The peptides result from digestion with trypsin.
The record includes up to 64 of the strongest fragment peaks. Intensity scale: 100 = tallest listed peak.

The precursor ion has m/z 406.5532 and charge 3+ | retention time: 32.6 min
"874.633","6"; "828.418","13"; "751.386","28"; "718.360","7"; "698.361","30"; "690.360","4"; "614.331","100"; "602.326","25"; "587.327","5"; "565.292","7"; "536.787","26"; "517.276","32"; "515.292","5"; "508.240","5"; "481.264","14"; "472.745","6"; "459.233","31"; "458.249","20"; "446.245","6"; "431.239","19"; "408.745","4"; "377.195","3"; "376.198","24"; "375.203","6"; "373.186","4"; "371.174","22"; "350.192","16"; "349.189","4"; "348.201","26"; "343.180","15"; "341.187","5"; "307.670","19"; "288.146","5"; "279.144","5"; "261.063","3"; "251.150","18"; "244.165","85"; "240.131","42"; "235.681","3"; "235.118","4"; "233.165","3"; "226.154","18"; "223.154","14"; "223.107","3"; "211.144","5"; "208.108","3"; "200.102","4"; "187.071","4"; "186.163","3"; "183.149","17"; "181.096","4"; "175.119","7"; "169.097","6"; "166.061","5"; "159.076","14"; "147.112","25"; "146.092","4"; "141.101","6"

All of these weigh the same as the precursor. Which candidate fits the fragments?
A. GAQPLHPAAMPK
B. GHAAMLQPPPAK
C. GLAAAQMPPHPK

Answer: A, GAQPLHPAAMPK. Matched ions (b and y): 10 for A, 1 for B and 2 for C.

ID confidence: 0.99
Annotated peaks: y1 at 147.11, y2 at 244.17, y3 at 375.20, y4 at 446.25, y5 at 517.28, y6 at 614.33, y6 2+ at 307.67, y7 at 751.39, y7 2+ at 376.20, y9 2+ at 481.26, y2-H2O at 226.15, y10-NH3 2+ at 536.79, internal PA-CO at 141.10, internal PA at 169.10, internal PL-CO at 183.15, internal AQ at 200.10, internal PL at 211.14, internal LH-CO at 223.15, internal HP at 235.12, internal PAA at 240.13, internal LH at 251.15, internal PLH at 348.20, internal PAAM at 371.17, internal PLHPAA at 587.33